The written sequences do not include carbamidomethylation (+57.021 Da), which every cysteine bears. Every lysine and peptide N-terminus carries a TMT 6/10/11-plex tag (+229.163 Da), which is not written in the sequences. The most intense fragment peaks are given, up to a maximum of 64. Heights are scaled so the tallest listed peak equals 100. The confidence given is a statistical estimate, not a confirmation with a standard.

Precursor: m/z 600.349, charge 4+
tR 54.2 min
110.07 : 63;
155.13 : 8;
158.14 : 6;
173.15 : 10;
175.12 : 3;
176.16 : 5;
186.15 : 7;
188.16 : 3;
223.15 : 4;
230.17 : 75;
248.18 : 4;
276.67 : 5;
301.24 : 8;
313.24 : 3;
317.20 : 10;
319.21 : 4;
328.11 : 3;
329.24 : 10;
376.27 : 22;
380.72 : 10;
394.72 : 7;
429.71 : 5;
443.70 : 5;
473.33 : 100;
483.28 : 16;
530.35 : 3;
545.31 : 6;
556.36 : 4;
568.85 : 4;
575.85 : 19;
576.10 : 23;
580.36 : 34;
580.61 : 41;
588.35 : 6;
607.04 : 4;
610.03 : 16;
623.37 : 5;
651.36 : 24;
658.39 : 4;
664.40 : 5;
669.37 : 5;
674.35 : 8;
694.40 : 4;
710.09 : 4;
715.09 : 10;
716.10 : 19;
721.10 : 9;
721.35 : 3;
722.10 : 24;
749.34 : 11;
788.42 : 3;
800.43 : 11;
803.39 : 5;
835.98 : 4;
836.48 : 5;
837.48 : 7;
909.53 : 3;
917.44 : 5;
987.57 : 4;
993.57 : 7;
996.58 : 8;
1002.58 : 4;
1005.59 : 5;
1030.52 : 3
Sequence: VSEEENLKKT(ph)PK (prob. 99%)
PTMs: phosphorylation on T10 | Source protein: RRP15-like protein (RRP15, Q9Y3B9) | Protein's organism: Homo sapiens | Measured neutral mass: 2397.367 Da | Residues whose order the peaks leave open: S2-E3, K9-T10
Assigned peaks: intact tag 230.17 | a(1) 301.24 | b(1) 329.24 | y(1) 376.27 | y(2) 473.33 | b(3) 545.31 | y(3)-H3PO4 556.36 | precursor-H3PO4^4 575.85 | precursor-H3PO4^4 iso1 576.10 | b(4) 674.35 | b(8)^2 694.40 | b(5) 803.39 | b(6) 917.44 | b(7) 1030.52

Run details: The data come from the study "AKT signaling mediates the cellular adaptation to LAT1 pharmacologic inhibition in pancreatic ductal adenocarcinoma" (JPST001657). The analysed material came from Homo sapiens. Protease: trypsin. MS used: Q Exactive.